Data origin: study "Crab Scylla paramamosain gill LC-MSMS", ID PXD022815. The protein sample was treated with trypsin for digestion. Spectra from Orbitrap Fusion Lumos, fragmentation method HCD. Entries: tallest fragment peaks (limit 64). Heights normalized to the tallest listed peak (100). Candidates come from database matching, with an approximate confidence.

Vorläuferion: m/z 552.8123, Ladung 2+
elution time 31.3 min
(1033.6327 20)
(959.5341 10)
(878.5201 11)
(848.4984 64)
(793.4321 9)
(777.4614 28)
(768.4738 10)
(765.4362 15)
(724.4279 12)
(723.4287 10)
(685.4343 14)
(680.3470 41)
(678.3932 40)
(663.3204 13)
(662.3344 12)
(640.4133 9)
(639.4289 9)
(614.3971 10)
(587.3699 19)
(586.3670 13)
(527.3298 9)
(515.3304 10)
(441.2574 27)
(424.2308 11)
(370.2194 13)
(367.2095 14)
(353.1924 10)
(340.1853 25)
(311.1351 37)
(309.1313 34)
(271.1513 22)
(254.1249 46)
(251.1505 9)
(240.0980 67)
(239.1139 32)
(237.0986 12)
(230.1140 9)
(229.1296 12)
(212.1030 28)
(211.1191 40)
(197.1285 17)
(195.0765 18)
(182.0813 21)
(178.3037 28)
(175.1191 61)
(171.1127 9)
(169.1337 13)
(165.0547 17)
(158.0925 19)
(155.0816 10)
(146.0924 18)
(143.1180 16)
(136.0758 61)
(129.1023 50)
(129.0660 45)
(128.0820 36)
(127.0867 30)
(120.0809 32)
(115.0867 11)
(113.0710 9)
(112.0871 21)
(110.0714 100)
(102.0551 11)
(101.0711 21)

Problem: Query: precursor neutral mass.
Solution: 1103.610 Da = 2 × (m/z − 1.00728).

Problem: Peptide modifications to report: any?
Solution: No modification to report.

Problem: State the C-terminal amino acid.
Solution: Tyrosine, written Y.

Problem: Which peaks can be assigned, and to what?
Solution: 182.0813 [y1 +Y]; 678.3932 [y5]; 777.4614 [y6 +V]; 848.4984 [y7 +A]; 959.5341 [y8-NH3]; 239.1139 [b2-H2O]; 240.0980 [b2-NH3]; 311.1351 [b3-NH3]; 680.3470 [b6-NH3]; 340.1853 [b6-H2O^2+]; 793.4321 [b7-NH3]; 101.0711 [a1]; 229.1296 [a2]; 370.2194 [internal VNR]; 441.2574 [internal AVNR]; 112.0871 [imm(R-NH3)]; 136.0758 [imm(Y)]

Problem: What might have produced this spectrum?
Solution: QQAVNRLLY (confidence 0.99)

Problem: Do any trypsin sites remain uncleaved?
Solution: Missed sites: 1, after R6.

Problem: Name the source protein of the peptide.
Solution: Tyrosinase copper-binding domain-containing protein (O3P69_004988, A0AAW0UDF1), residues 25 to 33; number of other genes with the same peptide: 3.

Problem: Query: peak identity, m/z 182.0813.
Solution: You are looking at y1 at m/z 182.0813, which corresponds to the last residue (Y), charge 1+.